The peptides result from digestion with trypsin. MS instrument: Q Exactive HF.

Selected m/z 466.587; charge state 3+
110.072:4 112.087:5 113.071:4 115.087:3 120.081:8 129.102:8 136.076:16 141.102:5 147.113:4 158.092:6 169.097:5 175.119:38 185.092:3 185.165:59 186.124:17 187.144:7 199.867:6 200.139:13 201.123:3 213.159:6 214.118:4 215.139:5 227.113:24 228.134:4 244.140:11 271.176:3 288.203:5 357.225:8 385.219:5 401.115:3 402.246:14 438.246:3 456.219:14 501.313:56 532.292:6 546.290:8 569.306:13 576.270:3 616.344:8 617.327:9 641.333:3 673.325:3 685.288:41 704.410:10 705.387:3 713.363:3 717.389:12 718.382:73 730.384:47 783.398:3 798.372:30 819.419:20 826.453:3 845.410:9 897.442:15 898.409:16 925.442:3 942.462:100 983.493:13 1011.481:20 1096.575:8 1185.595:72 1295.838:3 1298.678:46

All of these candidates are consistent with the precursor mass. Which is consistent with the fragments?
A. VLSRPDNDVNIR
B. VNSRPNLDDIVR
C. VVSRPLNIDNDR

Option: A; peptide: VLSRPDNDVNIR.

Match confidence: 0.99
Peak labels: 942.462 y8 | 1185.595 y10 | 185.165 a2 | 501.313 y4 | 730.384 y6 | 1298.678 y11 | 175.119 y1 | 186.124 VN-28 internal | 897.442 b8 | 402.246 y3 | 456.219 SRPD internal | 200.139 NI-28 internal | 244.140 SR internal | 845.410 y7 | 357.225 LSR internal | 616.344 y5 | 213.159 b2 | 158.092 y1-17 | 288.203 y2 | 385.219 y3-17 | 112.087 Imm-R-17 | 228.134 NI internal | 214.118 VN internal | 713.363 y6-17 | 201.123 LS internal | 925.442 y8-17 | 641.333 y11-17^2 | 271.176 y2-17